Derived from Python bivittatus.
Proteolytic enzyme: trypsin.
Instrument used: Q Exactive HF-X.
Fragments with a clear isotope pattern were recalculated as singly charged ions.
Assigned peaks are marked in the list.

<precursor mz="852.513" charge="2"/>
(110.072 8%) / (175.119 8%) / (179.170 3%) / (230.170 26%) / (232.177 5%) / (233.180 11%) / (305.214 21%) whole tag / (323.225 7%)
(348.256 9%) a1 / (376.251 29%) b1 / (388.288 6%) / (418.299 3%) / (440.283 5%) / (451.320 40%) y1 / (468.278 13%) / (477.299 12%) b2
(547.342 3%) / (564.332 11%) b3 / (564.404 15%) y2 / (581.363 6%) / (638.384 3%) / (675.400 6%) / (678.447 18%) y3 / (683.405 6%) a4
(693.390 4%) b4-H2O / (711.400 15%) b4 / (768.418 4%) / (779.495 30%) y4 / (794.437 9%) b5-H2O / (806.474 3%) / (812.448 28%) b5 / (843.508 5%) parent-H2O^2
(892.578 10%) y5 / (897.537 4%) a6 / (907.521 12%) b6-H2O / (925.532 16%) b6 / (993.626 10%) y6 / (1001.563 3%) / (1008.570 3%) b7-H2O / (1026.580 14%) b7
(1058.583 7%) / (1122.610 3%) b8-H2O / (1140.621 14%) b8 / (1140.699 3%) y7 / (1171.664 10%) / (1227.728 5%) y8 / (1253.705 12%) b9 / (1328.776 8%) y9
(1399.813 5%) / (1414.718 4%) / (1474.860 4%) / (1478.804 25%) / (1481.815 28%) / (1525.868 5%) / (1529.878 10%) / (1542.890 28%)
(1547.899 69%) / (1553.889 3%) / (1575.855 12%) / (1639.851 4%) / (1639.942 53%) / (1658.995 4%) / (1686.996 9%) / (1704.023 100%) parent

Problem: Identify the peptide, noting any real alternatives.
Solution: (+304.21)-ATSFTITNLK(+304.21) (99%)